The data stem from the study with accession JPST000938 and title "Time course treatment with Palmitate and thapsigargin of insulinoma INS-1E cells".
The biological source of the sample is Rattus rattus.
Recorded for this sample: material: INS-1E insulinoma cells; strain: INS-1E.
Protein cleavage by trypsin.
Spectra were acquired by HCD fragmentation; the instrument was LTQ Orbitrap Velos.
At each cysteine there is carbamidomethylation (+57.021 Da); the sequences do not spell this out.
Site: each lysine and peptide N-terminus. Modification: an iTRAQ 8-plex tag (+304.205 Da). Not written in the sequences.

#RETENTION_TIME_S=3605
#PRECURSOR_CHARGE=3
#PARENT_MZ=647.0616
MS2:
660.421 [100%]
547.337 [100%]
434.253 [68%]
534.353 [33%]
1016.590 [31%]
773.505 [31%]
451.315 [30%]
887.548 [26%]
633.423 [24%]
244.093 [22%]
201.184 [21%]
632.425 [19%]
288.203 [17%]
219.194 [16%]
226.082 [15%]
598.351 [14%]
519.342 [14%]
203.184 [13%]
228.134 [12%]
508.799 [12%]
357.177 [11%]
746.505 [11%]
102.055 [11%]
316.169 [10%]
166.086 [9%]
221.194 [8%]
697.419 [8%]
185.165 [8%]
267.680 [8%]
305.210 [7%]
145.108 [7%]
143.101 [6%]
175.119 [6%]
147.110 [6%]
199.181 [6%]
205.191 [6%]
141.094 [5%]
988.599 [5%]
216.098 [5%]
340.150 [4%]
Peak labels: 451.315 y1 +K, 598.351 y2 +M[Oxidation], 697.419 y3 +V, 434.253 b1 +E, 547.337 b2 +L, 660.421 b3 +I, 773.505 b4 +I, 887.548 b5 +N, 1016.590 b6 +E, 534.353 y2-CH4SO, 633.423 y3-CH4SO, 746.505 y4-CH4SO, 519.342 a2, 632.425 a3, 988.599 a6, 216.098 NE-CO internal, 226.082 NE-H2O internal, 228.134 IN internal, 244.093 NE internal, 357.177 INE internal, 102.055 immonium E, 305.210 intact tag
Call: ELIINEILVM[Oxidation]K
Reliability: 99%
Alternatives: n/a
Formula: C74[13C]14H155N19[15N]2O24S; Theoretical neutral mass: 1938.1685 Da; Precursor error: -2.8 ppm; Intensity explained: 78%; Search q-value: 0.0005; Protein: Serine/threonine-protein kinase PAK 2 (Pak2, Q64303); Order taken from the database: none